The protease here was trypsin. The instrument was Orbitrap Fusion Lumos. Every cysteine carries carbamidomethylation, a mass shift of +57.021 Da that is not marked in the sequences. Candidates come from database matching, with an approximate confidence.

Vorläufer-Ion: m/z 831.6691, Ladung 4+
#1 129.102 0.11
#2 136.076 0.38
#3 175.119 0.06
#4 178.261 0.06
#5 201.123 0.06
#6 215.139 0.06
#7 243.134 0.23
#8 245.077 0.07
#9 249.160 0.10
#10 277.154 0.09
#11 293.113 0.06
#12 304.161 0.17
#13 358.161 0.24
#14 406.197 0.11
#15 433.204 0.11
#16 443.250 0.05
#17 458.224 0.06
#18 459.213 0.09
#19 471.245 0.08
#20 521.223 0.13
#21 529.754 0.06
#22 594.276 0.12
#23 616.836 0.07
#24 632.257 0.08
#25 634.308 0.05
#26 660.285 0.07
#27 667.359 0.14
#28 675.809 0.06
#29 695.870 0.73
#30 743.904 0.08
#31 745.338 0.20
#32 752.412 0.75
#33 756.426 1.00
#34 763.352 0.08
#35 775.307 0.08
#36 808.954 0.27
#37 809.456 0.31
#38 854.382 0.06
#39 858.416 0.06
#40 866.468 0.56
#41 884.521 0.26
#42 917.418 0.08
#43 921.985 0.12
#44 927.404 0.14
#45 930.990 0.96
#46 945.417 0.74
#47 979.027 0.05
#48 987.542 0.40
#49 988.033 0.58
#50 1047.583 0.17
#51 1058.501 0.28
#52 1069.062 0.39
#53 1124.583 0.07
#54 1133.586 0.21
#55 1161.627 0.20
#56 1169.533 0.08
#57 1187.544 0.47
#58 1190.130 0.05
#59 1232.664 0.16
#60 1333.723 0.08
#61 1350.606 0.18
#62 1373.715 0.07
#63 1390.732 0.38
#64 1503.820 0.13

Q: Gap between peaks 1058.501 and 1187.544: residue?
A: A difference of 129.043 is observed; it matches glutamate (E), residue mass 129.043.

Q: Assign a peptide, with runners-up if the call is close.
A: AEKESDDGLLEYLEDIIGTANYKPLIEER
ID confidence: near certain, 99%
Runners-up: none found

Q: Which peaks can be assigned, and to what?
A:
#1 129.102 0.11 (?)
#2 136.076 0.38 (imm. Y)
#3 175.119 0.06 (y_1)
#4 178.261 0.06 (?)
#5 201.123 0.06 (?)
#6 215.139 0.06 (internal LE-CO)
#7 243.134 0.23 (internal LE)
#8 245.077 0.07 (internal ED)
#9 249.160 0.10 (internal YL-CO)
#10 277.154 0.09 (internal YL)
#11 293.113 0.06 (internal EY)
#12 304.161 0.17 (y_2)
#13 358.161 0.24 (internal LED)
#14 406.197 0.11 (internal LEY)
#15 433.204 0.11 (y_3)
#16 443.250 0.05 (?)
#17 458.224 0.06 (b_4)
#18 459.213 0.09 (?)
#19 471.245 0.08 (internal LEDI)
#20 521.223 0.13 (internal YLED)
#21 529.754 0.06 (b_10++)
#22 594.276 0.12 (b_11++)
#23 616.836 0.07 (y_10++)
#24 632.257 0.08 (?)
#25 634.308 0.05 (?)
#26 660.285 0.07 (b_6)
#27 667.359 0.14 (y_11++)
#28 675.809 0.06 (b_12++)
#29 695.870 0.73 (y_12++)
#30 743.904 0.08 (y_13-NH3++)
#31 745.338 0.20 (?)
#32 752.412 0.75 (y_13++)
#33 756.426 1.00 (y_6)
#34 763.352 0.08 (?)
#35 775.307 0.08 (b_7)
#36 808.954 0.27 (y_14++)
#37 809.456 0.31 (y_14++ iso1)
#38 854.382 0.06 (b_15++)
#39 858.416 0.06 (?)
#40 866.468 0.56 (y_15++)
#41 884.521 0.26 (y_7)
#42 917.418 0.08 (a_9)
#43 921.985 0.12 (y_16-H2O++)
#44 927.404 0.14 (b_9-H2O)
#45 930.990 0.96 (y_16++)
#46 945.417 0.74 (b_9)
#47 979.027 0.05 (?)
#48 987.542 0.40 (?)
#49 988.033 0.58 (?)
#50 1047.583 0.17 (y_8)
#51 1058.501 0.28 (b_10)
#52 1069.062 0.39 (y_18++)
#53 1124.583 0.07 (y_19-H2O++)
#54 1133.586 0.21 (y_19++)
#55 1161.627 0.20 (y_9)
#56 1169.533 0.08 (b_11-H2O)
#57 1187.544 0.47 (b_11)
#58 1190.130 0.05 (y_20++)
#59 1232.664 0.16 (y_10)
#60 1333.723 0.08 (y_11)
#61 1350.606 0.18 (b_12)
#62 1373.715 0.07 (y_12-NH3)
#63 1390.732 0.38 (y_12)
#64 1503.820 0.13 (y_13)

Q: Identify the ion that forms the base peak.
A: The peak at m/z 756.426 comes from y_6, that is, the last 6 residues (PLIEER), charge 1+.

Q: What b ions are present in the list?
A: b4, b6, b7, b9, b10, b11, b12 and b15.

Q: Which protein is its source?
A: Structural maintenance of chromosomes protein 4 (SMC4, Q12267), residues 315 to 343.